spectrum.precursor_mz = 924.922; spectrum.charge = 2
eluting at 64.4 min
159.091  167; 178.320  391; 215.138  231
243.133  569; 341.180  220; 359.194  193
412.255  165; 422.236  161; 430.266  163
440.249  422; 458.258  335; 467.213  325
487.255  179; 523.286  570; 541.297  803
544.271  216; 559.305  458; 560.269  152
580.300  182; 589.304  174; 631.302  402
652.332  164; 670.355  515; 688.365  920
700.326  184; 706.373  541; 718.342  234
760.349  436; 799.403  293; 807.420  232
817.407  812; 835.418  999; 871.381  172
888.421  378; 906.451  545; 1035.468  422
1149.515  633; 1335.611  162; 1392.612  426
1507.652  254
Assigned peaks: {"y4": 487.26, "y5 +G": 544.27, "y6 +S": 631.30, "y7 +E": 760.35, "y8 +Q": 888.42, "y9 +F": 1035.47, "y10 +N": 1149.52, "y11 +W": 1335.61, "y12 +G": 1392.61, "y13 +D": 1507.65, "b2 +LE": 243.13, "b6": 700.33, "y8-NH3": 871.38, "a2": 215.14, "immonium W": 159.09}
What it could be: {"LEVDGWNFQESGPNEK": "99%"}
Chemical formula: C81H117N21O29
Matched intensity: 33%
Backbone bonds with an ion: 11 of 15
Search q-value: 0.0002
Order not shown by the fragments: L1-E2, P13-K16

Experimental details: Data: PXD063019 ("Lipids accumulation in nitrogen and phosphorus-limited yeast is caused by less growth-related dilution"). The study's record names Yarrowia lipolytica and Rhodotorula toruloides. The sample: strain: IFO0880; material: cells; method: label-free data-dependent acquisition, Orbitrap Fusion Lumos. Peptides were produced with trypsin as the protease. Fragmentation: HCD.